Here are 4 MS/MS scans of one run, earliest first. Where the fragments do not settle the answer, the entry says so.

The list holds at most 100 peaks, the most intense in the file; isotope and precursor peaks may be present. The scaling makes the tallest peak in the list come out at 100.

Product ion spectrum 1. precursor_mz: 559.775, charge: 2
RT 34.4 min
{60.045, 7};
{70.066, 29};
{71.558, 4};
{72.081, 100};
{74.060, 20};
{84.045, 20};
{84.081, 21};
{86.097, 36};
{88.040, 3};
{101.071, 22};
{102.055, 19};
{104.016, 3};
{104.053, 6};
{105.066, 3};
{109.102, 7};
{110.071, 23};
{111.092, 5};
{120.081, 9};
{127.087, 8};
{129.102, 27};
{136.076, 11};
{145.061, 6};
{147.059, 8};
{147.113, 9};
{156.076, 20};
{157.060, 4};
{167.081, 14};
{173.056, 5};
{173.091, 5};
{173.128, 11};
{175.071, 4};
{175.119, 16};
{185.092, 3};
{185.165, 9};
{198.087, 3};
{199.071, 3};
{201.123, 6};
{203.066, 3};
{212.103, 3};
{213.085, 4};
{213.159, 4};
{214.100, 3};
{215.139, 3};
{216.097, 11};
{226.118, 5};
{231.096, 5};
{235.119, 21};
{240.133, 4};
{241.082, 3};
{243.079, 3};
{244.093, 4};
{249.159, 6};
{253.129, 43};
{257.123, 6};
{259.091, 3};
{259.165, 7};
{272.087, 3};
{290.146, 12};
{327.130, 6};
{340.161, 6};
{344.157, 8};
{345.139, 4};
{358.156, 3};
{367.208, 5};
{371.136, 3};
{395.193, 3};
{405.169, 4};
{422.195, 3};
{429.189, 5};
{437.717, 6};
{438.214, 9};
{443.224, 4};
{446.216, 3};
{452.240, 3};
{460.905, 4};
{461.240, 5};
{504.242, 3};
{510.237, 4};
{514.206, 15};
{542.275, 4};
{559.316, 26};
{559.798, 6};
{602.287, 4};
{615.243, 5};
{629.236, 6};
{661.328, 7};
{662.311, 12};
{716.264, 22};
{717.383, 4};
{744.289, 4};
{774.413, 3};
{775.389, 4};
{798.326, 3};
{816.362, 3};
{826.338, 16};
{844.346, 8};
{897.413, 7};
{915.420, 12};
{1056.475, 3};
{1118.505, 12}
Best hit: TNQIGTVN[Deamidated]DR, 0.90
Explained intensity: 30%; Bonds covered: 7 of 9; Source protein: IST1 homolog (IST1, P53990); Location: 138-147; Stretches of unproven order: T1-N2, G5-T6
Labelled peaks: 72.081 [immonium V]; 74.060 [a1]; 84.045 [immonium Q-NH3]; 86.097 [immonium L/I]; 88.040 [immonium D]; 101.071 [immonium Q]; 175.119 [y1]; 198.087 [b2-H2O]; 199.071 [b2-NH3]; 216.097 [b2]; 290.146 [y2]; 327.130 [b3-NH3]; 344.157 [b3]; 405.169 [y3]; 443.224 [y8-H2O(2+)]; 504.242 [y4]; 662.311 [y6]; 775.389 [y7]

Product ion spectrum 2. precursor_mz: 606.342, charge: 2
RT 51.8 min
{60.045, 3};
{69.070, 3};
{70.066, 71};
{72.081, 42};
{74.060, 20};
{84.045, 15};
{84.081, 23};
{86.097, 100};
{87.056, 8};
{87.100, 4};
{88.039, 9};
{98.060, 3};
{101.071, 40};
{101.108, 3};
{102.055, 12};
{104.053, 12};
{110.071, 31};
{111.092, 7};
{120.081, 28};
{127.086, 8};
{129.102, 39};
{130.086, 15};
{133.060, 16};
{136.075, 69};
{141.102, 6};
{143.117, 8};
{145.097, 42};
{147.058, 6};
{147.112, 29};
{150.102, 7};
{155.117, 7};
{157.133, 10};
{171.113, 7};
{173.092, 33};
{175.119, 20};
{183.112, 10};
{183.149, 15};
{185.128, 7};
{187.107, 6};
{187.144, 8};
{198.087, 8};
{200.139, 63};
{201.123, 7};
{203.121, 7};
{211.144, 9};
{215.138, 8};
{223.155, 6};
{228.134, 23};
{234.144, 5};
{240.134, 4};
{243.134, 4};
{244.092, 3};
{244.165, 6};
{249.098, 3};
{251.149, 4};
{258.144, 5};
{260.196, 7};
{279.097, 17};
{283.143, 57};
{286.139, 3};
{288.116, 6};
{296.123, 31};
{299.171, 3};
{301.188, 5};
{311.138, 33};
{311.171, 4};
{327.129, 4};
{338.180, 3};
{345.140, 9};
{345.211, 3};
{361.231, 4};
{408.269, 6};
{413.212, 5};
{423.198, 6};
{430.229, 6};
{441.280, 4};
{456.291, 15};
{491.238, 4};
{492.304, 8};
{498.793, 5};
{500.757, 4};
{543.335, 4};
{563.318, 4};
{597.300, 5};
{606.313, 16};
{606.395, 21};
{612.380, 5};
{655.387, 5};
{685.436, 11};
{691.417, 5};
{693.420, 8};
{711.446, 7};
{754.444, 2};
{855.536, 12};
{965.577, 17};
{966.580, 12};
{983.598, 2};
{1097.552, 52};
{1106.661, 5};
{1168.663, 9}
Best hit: TADGIVSHLK[Carbamyl]K, 0.35; [Carbamyl]-TADGIVSHLKK, 0.10
Too few site-determining ions to place the modification firmly.
Labelled peaks under the best match: 60.045 [immonium S]; 72.081 [immonium V]; 74.060 [a1]; 84.081 [immonium K-NH3]; 86.097 [immonium L/I]; 87.100 [immonium L/I iso1]; 88.039 [immonium D]; 101.108 [immonium K]; 110.071 [immonium H]; 129.102 [y1-H2O]; 130.086 [y1-NH3]; 145.097 [a2]; 147.112 [y1]; 173.092 [b2]; 244.092 [internal-ADG]; 286.139 [internal-DGI]; 288.116 [b3]; 301.188 [y2-NH3]; 327.129 [b4-H2O]; 338.180 [internal-SHL]; 345.140 [b4]; 655.387 [y5]

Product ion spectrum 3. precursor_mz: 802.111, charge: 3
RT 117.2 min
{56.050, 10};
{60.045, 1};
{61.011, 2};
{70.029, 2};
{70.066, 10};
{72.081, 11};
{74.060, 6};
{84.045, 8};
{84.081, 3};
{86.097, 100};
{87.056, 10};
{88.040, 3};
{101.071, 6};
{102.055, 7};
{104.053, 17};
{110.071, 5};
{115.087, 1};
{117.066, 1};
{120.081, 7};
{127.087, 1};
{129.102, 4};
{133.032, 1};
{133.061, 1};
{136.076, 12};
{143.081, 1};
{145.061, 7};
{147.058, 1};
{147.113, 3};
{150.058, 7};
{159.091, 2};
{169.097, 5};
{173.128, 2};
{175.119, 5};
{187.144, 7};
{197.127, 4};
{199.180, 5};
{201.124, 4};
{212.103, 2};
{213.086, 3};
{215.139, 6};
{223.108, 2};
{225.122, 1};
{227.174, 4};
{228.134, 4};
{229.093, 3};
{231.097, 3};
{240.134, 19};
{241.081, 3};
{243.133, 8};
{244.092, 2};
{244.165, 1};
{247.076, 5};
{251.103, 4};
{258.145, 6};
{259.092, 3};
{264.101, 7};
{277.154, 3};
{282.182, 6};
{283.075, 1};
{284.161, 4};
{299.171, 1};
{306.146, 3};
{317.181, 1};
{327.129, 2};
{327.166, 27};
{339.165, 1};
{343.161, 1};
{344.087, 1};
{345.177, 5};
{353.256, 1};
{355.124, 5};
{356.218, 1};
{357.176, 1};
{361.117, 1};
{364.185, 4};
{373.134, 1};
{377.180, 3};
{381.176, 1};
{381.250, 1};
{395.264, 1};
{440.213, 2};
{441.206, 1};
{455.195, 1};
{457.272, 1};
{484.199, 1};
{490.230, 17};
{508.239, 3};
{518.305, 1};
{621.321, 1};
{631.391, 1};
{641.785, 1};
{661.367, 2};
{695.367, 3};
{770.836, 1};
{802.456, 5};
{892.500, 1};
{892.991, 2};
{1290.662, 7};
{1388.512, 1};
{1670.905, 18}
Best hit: [Carbamyl]-TLSYLLPAIVHINHQPFLER, 0.90
Explained intensity: 72%; Bonds covered: 10 of 19; Source protein: Probable ATP-dependent RNA helicase DDX5 (DDX5, P17844); Location: 145-164; Stretches of unproven order: P7-I9, H11-Q15, P16-E19
Labelled peaks: 60.045 [immonium S]; 70.066 [immonium P]; 72.081 [immonium V]; 74.060 [immonium T]; 84.045 [immonium E-H2O]; 86.097 [immonium L/I]; 87.056 [immonium N]; 101.071 [immonium Q]; 102.055 [immonium E]; 110.071 [immonium H]; 117.066 [a1]; 120.081 [immonium F]; 136.076 [immonium Y]; 145.061 [b1]; 169.097 [internal-PA]; 173.128 [internal-LS-CO]; 175.119 [y1]; 199.180 [internal-LL-CO]; 201.124 [internal-LS]; 215.139 [internal-LE-CO]; 223.108 [internal-SY-CO]; 225.122 [internal-LE-H2O]; 227.174 [internal-LL]; 228.134 [internal-IN]; 240.134 [b2-H2O]; 243.133 [internal-LE]; 251.103 [internal-SY]; 258.145 [b2]; 277.154 [internal-YL]; 282.182 [internal-LPA]; 317.181 [a3]; 327.166 [b3-H2O]; 345.177 [b3]; 364.185 [internal-LSY]; 381.250 [internal-PAIV]; 395.264 [internal-LLPA]; 490.230 [b4-H2O]; 508.239 [b4]; 518.305 [internal-PAIVH]; 621.321 [b5]; 631.391 [internal-PAIVHI]; 661.367 [y5]; 695.367 [y11(2+)]; 892.500 [y15(2+)]; 1290.662 [y10]; 1670.905 [y14]

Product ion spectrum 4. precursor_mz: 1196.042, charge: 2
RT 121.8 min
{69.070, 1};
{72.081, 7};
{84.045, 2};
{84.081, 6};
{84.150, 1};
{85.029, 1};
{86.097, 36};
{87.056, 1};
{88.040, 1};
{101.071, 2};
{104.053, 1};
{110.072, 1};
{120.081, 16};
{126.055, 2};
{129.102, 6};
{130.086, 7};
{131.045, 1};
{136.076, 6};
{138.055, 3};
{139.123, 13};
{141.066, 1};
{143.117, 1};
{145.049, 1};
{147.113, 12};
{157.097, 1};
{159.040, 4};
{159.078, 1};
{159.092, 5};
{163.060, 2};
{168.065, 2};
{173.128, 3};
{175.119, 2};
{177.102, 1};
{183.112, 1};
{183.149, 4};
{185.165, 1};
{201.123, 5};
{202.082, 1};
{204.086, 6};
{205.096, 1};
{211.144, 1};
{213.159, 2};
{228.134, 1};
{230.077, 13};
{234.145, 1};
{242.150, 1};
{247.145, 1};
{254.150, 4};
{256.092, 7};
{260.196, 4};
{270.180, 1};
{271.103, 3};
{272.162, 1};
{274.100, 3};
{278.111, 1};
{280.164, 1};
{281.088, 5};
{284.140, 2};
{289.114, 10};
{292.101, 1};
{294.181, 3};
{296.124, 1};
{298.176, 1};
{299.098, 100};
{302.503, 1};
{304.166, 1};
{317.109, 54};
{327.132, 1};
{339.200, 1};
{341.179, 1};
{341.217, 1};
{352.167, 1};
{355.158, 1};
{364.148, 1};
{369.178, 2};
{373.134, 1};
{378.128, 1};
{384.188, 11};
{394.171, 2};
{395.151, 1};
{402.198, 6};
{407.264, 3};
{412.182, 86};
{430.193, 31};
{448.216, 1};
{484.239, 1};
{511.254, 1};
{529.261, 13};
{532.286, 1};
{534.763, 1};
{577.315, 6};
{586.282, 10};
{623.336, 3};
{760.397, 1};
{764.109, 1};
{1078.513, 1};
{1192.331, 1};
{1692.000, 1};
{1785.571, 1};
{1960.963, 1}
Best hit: [Carbamyl]-DASIVGFFDDSFSEAHSEFLK, 0.90
Explained intensity: 80%; Bonds covered: 11 of 20; Source protein: Protein disulfide-isomerase A3 (PDIA3, P30101); Location: 153-173; Stretches of unproven order: F7-A15, S17-E18
Labelled peaks: 72.081 [immonium V]; 84.045 [immonium E-H2O]; 84.081 [immonium K-NH3]; 86.097 [immonium L/I]; 88.040 [immonium D]; 110.072 [immonium H]; 120.081 [immonium F]; 129.102 [y1-H2O]; 130.086 [y1-NH3]; 131.045 [a1]; 141.066 [internal-AS-H2O]; 147.113 [y1]; 157.097 [internal-VG]; 159.040 [b1]; 159.078 [internal-AS]; 173.128 [internal-SI-CO]; 177.102 [internal-GF-CO]; 183.112 [internal-SI-H2O]; 185.165 [internal-IV-CO]; 201.123 [internal-SI]; 202.082 [a2]; 205.096 [internal-GF]; 213.159 [internal-IV]; 230.077 [b2]; 254.150 [internal-ASI-H2O]; 260.196 [y2]; 270.180 [internal-IVG]; 272.162 [internal-ASI]; 289.114 [a3]; 299.098 [b3-H2O]; 304.166 [internal-VGF]; 317.109 [b3]; 352.167 [internal-GFF]; 364.148 [internal-FSE]; 378.128 [internal-FDD]; 402.198 [a4]; 407.264 [y3]; 412.182 [b4-H2O]; 430.193 [b4]; 511.254 [b5-H2O]; 529.261 [b5]; 586.282 [b6]; 623.336 [y5]; 760.397 [y6]

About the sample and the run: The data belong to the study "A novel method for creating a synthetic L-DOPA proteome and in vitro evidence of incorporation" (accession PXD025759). Taxonomy: Homo sapiens. SH-SY5Y pellets lysed in urea/thiourea/C7BzO, reduced (TCEP), acrylamide-alkylated, trypsin digested, C18 cleaned; pooled digest reacted with tyrosinase (borate, ascorbate, hydroxylamine, 30 °C 4 h), 3 kDa filtered; nanoLC C18 140 min, Q Exactive Plus DDA top12. Sample details: strain: SH-SY5Y; material: cell lysate tryptic digest (pooled, untreated cells); treatment: none (unconverted control digest); dose: none. The digest was prepared with trypsin.